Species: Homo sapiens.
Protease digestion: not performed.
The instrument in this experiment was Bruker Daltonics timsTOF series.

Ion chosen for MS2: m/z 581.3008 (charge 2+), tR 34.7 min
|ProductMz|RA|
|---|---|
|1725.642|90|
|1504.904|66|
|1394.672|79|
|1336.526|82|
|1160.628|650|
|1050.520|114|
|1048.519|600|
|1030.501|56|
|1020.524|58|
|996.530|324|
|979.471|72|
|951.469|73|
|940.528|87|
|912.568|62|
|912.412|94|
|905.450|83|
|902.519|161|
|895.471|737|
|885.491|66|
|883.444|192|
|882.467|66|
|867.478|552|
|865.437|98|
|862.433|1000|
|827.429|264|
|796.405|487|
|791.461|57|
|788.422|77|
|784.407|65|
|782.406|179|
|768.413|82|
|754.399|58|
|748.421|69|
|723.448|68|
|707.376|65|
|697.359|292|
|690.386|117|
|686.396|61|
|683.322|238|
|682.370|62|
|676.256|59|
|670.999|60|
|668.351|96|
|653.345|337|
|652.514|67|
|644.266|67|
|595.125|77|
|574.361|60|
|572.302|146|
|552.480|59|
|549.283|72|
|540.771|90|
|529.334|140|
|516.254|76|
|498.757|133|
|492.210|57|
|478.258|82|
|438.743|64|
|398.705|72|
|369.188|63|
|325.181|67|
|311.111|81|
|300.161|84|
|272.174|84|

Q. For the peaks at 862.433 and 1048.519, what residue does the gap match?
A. A difference of 186.086 is observed; it matches tryptophan (W), residue mass 186.079.

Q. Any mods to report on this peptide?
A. No modification to report.

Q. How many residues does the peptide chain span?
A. A total of 9 residues.

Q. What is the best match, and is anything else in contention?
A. IWDRPQVTF (confidence 0.99)

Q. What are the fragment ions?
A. y7 = 862.433, b7 = 895.471, y8 = 1048.519, a7 = 867.478, b6 = 796.405, b8 = 996.530, precursor-18^2 = 572.302, b8^2 = 498.757, b5 = 668.351, b2 = 300.161, a2 = 272.174, a6 = 768.413, y8-17^2 = 516.254, b8-17 = 979.471, b6^2 = 398.705, int(PQV) = 325.181, int(DRP) = 369.188, y8-18 = 1030.501

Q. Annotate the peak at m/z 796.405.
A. The peak at m/z 796.405 is the ion b6, which here means the first 6 residues (IWDRPQ), charge 1+.

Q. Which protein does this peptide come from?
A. Integrin alpha-M (ITGAM, P11215), residues 982 to 990.